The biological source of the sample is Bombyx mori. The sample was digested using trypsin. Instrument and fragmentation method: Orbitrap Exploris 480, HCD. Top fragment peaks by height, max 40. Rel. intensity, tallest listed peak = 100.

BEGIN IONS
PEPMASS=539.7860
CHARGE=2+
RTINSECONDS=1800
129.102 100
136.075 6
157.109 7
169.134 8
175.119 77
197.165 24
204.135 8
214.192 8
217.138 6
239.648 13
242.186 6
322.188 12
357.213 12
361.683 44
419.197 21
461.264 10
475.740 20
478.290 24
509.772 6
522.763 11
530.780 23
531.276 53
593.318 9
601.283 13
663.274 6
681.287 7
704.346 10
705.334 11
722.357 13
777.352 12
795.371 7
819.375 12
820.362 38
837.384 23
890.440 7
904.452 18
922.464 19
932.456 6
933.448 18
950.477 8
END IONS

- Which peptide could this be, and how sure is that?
  KIDEDFRR
Estimated probability: 99%

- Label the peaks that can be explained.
    157.11 y1-H2O
  175.12 y1
  214.19 a2
  242.19 b2
  357.21 b3
  361.68 y5²⁺
  419.20 y6²⁺
  461.26 y3-NH3
  475.74 y7²⁺
  478.29 y3
  530.78 p-H2O²⁺
  531.28 p-NH3²⁺
  593.32 y4
  601.28 b5
  704.35 y5-H2O
  705.33 y5-NH3
  722.36 y5
  819.38 y6-H2O
  820.36 y6-NH3
  837.38 y6
  904.45 b7
  932.46 y7-H2O
  933.45 y7-NH3
  950.48 y7